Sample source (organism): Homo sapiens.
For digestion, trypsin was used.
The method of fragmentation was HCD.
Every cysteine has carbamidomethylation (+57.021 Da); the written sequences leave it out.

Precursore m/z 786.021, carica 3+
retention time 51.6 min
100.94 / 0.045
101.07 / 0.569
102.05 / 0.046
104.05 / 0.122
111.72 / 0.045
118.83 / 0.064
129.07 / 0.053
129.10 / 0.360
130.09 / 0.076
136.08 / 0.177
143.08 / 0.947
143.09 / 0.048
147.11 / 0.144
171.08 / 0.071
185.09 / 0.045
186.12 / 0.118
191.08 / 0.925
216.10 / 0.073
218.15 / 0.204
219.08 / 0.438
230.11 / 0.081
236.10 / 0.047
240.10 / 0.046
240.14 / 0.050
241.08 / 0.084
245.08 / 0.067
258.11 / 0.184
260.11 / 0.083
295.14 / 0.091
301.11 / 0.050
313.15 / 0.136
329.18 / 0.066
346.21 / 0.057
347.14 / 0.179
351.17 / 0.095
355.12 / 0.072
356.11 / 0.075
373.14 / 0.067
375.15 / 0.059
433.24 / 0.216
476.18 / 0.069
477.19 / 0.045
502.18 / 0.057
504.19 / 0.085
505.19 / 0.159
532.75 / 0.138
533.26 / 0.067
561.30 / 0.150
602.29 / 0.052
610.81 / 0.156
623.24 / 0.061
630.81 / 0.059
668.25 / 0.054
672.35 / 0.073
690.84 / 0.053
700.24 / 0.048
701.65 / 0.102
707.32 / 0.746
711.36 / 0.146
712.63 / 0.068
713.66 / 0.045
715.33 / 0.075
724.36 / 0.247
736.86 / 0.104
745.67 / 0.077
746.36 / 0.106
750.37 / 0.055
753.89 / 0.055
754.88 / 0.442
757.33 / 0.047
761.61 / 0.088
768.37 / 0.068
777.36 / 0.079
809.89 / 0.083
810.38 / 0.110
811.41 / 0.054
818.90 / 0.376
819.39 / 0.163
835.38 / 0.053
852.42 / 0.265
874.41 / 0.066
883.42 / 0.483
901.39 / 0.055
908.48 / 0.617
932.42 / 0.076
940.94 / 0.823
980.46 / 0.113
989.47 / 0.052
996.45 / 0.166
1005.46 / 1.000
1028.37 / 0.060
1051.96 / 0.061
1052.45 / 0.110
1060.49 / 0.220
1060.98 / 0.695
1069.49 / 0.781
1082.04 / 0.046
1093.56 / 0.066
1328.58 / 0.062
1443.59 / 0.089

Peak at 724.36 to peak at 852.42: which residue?
The spacing of 128.06 matches glutamine (Q), whose residue mass is 128.06.

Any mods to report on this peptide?
None to report.

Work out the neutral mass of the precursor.
2355.041 Da, which is the difference m/z − 1.00728 multiplied by 3.

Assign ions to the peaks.
1005.46 (y17 2+), 191.08 (a2), 940.94 (y16 2+), 1069.49 (y18 2+), 1060.98 (y18-NH3 2+), 101.07 (imm. Q), 883.42 (y15 2+), 754.88 (y13 2+), 219.08 (b2), 818.90 (y14 2+), 129.10 (y1-H2O), 852.42 (y7), 724.36 (y6), 1060.49 (y18-H2O 2+), 433.24 (y4), 218.15 (y2), 258.11 (int. QE), 347.14 (b3), 136.08 (imm. Y), 996.45 (y17-H2O 2+), 561.30 (y5), 711.36 (y12 2+), 147.11 (y1), 104.05 (imm. M), 810.38 (y14-NH3 2+), 746.36 (y13-NH3 2+), 260.11 (int. MQ), 809.89 (y14-H2O 2+), 230.11 (int. QE-CO), 932.42 (y16-NH3 2+), 130.09 (y1-NH3), 216.10 (int. QS), 476.18 (b4), 245.08 (int. ED), 874.41 (y15-H2O 2+), 329.18 (y3-NH3), 1093.56 (y9), 623.24 (b11-H2O 2+), 502.18 (int. QEDE), 346.21 (y3), 835.38 (y7-NH3), 240.10 (int. QE-H2O), 102.05 (imm. E)

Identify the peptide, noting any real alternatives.
SMQEDEQSGRDLQQYQSQAK
Estimated confidence: 99%
Close rivals: n/a

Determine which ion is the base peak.
mz=1005.46; ion=y17 2+; description=the last 17 residues (EDEQSGRDLQQYQSQAK), charge 2+